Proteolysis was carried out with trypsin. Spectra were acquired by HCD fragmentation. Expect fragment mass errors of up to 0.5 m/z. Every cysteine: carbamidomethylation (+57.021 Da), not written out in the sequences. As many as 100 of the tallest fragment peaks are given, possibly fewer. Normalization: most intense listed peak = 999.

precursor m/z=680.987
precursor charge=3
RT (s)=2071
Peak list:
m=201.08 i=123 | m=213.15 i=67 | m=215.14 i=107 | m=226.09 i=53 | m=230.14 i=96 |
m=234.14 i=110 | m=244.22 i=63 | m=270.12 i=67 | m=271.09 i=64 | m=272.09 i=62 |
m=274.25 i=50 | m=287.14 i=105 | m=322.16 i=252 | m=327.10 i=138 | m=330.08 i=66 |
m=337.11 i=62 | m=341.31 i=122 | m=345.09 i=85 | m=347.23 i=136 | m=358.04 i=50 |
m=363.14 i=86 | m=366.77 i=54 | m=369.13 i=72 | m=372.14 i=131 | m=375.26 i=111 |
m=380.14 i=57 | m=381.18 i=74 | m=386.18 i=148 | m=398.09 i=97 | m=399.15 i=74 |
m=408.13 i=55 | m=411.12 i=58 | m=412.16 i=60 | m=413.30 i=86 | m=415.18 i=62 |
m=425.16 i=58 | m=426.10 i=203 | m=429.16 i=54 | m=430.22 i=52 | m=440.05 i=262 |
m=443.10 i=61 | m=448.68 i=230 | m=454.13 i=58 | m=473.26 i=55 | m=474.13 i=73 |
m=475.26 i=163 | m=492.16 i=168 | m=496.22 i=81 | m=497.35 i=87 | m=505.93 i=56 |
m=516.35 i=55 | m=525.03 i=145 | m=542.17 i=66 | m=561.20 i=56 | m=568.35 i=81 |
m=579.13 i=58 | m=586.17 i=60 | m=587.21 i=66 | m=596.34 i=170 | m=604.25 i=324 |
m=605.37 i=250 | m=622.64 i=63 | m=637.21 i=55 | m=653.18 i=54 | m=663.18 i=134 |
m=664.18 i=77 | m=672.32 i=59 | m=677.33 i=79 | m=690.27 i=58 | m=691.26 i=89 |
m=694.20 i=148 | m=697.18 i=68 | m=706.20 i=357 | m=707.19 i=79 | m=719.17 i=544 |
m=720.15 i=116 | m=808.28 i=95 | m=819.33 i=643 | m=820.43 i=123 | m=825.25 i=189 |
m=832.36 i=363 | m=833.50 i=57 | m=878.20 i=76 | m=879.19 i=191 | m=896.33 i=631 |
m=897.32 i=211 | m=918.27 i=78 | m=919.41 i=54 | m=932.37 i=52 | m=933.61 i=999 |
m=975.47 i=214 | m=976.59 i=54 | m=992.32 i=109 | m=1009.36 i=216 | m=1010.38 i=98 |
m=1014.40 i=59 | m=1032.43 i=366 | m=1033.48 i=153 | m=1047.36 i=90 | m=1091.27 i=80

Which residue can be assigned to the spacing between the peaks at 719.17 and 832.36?
The gap amounts to 113.19; the matching residue is leucine or isoleucine (L/I) at residue mass 113.08.

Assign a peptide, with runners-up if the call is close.
QAHGENGMAIVTLDEQGDR - very high, 99%

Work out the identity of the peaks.
m/z 330.08: y3-NH3
m/z 337.11: b3
m/z 347.23: y3
m/z 413.30: b8++
m/z 448.68: b9++
m/z 475.26: y4
m/z 496.22: b10-H2O++
m/z 586.17: y5-H2O
m/z 587.21: y5-NH3
m/z 596.34: b12-H2O++
m/z 604.25: y5
m/z 637.21: b6
m/z 694.20: b7
m/z 719.17: y6
m/z 720.15: y6 13C
m/z 808.28: b8-NH3
m/z 825.25: b8
m/z 832.36: y7
m/z 833.50: y7 13C
m/z 896.33: b9
m/z 897.32: b9 13C
m/z 933.61: b18++ or y8
m/z 1009.36: b10
m/z 1010.38: b10 13C
m/z 1014.40: y9-H2O
m/z 1032.43: y9
m/z 1033.48: y9 13C

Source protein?
Fructosamine kinase FrlD (frlD, O32153), residues 71 to 89.